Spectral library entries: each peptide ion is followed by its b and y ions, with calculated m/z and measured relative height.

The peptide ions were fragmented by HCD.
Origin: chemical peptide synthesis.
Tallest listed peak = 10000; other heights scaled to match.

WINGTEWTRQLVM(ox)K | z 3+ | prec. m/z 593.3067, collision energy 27
147.113 311 (y1)
294.148 443 (y2)
300.171 1127 (b2)
393.217 116 (y3)
414.214 96 (b3)
539.297 337 (y8^2)
603.819 294 (y9^2)
654.342 259 (y10^2)
682.853 1910 (y11^2)
739.875 10000 (y12^2)
796.417 2837 (y13^2)
816.404 115 (b13^2)
1206.630 69 (y9)

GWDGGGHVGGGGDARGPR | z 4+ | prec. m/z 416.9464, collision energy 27
175.119 758 (y1)
244.108 2181 (b2)
278.669 9839 (y5^2)
329.193 316 (y3)
379.195 1015 (y12^3)
398.203 708 (y13^3)
421.715 542 (y9^2)
436.217 2959 (y15^3)
446.197 312 (b15^3)
450.226 4534 (y10^2)
474.559 10000 (y16^3)
499.760 3955 (y11^2)
568.289 472 (y12^2)
596.800 238 (y13^2)
625.311 321 (y14^2)
711.335 242 (y16^2)

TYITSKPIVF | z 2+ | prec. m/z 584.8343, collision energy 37
166.086 4355 (y1)
265.118 10000 (b2)
265.155 2920 (y2)
378.202 988 (b3)
475.292 5386 (y4)
479.250 667 (b4)
603.386 814 (y5)
690.419 981 (y6)
791.466 2827 (y7)
904.550 1664 (y8)

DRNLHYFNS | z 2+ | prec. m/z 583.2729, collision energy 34
106.050 1182 (y1)
220.093 1718 (y2)
272.135 295 (b2)
318.664 10000 (b5^2)
334.145 172 (y5^2)
367.161 620 (y3)
400.196 7363 (b6^2)
473.730 2249 (b7^2)
499.262 2544 (b4)
525.759 321 (y8^2)
530.225 188 (y4)
530.752 2576 (b8^2)
636.321 8286 (b5)
667.283 215 (y5)
799.385 2108 (b6)
946.453 585 (b7)

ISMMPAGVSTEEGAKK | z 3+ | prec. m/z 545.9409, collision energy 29
147.113 970 (y1)
201.123 1421 (b2)
275.208 107 (y2)
332.164 356 (b3)
403.266 141 (y4)
425.219 217 (y8^2)
474.753 170 (y9^2)
503.264 317 (y10^2)
532.309 198 (y5)
538.783 347 (y11^2)
587.309 10000 (y12^2)
652.829 2499 (y13^2)
661.352 257 (y6)
688.316 147 (b7)
718.350 1311 (y14^2)
761.866 2742 (y15^2)
787.384 82 (b8)
849.431 1587 (y8)
948.500 209 (y9)
1005.521 704 (y10)
1076.558 323 (y11)
1173.611 1660 (y12)
1304.651 86 (y13)

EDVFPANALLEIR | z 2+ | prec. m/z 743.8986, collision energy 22
175.119 296 (y1)
245.077 1149 (b2)
288.203 302 (y2)
344.145 4490 (b3)
417.246 425 (y3)
491.214 2413 (b4)
498.795 3118 (y9^2)
530.330 407 (y4)
572.330 2808 (y10^2)
621.864 413 (y11^2)
643.414 394 (y5)
714.451 384 (y6)
828.494 457 (y7)
899.531 511 (y8)
996.584 10000 (y9)
1143.652 1183 (y10)

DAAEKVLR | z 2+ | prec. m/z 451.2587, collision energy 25
175.119 1661 (y1)
187.071 4924 (b2)
258.108 3003 (b3)
258.187 539 (y4^2)
288.203 1340 (y2)
322.708 809 (y5^2)
358.227 10000 (y6^2)
387.151 1139 (b4)
387.271 3298 (y3)
393.745 8677 (y7^2)
515.246 200 (b5)
515.366 5068 (y4)
614.314 681 (b6)
644.409 4890 (y5)
715.446 4343 (y6)
727.398 531 (b7)

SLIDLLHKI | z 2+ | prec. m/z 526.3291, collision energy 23
132.102 1199 (y1)
201.123 7856 (b2)
260.197 2092 (y2)
314.207 2198 (b3)
397.256 3000 (y3)
426.271 7705 (y7^2)
460.782 1576 (b8^2)
482.813 1934 (y8^2)
738.451 8027 (y6)
851.535 10000 (y7)

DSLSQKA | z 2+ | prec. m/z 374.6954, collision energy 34
203.066 2688 (b2)
218.150 10000 (y2)
316.150 392 (b3)
346.208 774 (y3)
433.241 8491 (y4)
546.325 2534 (y5)

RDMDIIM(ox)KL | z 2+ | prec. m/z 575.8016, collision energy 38
132.102 407 (y1)
260.197 2522 (y2)
272.135 452 (b2)
403.176 310 (b3)
407.232 800 (y3)
446.207 324 (b7^2)
518.203 10000 (b4)
631.287 9165 (b5)
744.371 6797 (b6)
891.406 1357 (b7)

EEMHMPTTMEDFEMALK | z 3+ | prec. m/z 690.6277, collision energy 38
147.113 8691 (y1)
259.092 903 (b2)
260.197 6099 (y2)
331.234 4492 (y3)
462.274 5132 (y4)
479.194 870 (b8^2)
527.192 10000 (b4)
591.317 3179 (y5)
658.232 9780 (b5)
738.385 3804 (y6)
853.412 5352 (y7)
957.380 695 (b8)
982.455 4475 (y8)
1113.495 986 (y9)

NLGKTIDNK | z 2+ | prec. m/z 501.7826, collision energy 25
147.113 942 (y1)
228.134 4163 (b2)
261.156 10000 (y2)
285.156 748 (b3)
359.708 86 (y6^2)
376.183 758 (y3)
388.219 1373 (y7^2)
413.251 434 (b4)
444.761 2637 (y8^2)
489.267 432 (y4)
514.298 387 (b5)
590.314 3425 (y5)
627.382 326 (b6)
718.409 858 (y6)
742.409 7466 (b7)
775.431 9561 (y7)
856.452 587 (b8)
888.515 267 (y8)

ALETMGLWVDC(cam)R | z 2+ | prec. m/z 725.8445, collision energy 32
175.119 1891 (y1)
185.128 4001 (b2)
314.171 988 (b3)
335.150 6147 (y2)
415.219 565 (b4)
450.177 1608 (y3)
549.245 2462 (y4)
716.365 367 (b7)
735.324 6431 (y5)
848.408 1895 (y6)
905.430 10000 (y7)
1036.470 3745 (y8)
1137.518 4053 (y9)
1266.561 2505 (y10)

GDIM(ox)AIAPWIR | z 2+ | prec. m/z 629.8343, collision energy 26
173.056 39 (b2)
175.119 939 (y1)
286.140 1952 (b3)
288.203 286 (y2)
433.175 2179 (b4)
474.282 239 (y3)
487.268 2126 (y8^2)
504.212 3472 (b5)
543.810 1573 (y9^2)
571.335 7163 (y4)
617.296 1653 (b6)
642.372 10000 (y5)
688.333 1097 (b7)
755.456 5762 (y6)
826.493 6904 (y7)
971.466 129 (b9)
973.529 1799 (y8)
1084.550 75 (b10)